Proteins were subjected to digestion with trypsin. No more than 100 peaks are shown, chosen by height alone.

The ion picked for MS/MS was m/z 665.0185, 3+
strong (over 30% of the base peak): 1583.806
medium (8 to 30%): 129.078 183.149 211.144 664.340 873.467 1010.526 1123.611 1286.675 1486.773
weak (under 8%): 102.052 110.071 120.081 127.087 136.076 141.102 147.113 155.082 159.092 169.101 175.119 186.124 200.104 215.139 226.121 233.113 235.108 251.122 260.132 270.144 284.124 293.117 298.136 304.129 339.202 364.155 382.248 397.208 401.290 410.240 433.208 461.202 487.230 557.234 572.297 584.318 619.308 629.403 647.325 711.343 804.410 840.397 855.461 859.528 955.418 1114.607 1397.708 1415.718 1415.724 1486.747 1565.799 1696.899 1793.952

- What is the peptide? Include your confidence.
  AGAPLPAEYLHEDVELLR (confidence 0.99)

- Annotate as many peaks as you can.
    110.071 Imm-H
  136.076 Imm-Y
  175.119 y1
  183.149 internal-PL-CO
  200.104 b3
  211.144 internal-PL
  226.121 internal-GAP
  339.202 internal-GAPL
  382.248 a5
  401.290 y3
  410.240 b5
  461.202 internal-PAEY
  629.403 y5
  711.343 internal-PAEYLH
  855.461 y7-H2O
  873.467 y7
  1010.526 y8
  1123.611 y9
  1286.675 y10
  1397.708 y11-H2O
  1415.718 y11
  1486.747 y12
  1565.799 y13-H2O
  1583.806 y13
  1696.899 y14
  1793.952 y15

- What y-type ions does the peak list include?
  y1, y3, y5, y7, y8, y9, y10, y11, y12, y13, y14 and y15.

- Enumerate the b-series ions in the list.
  b3 and b5.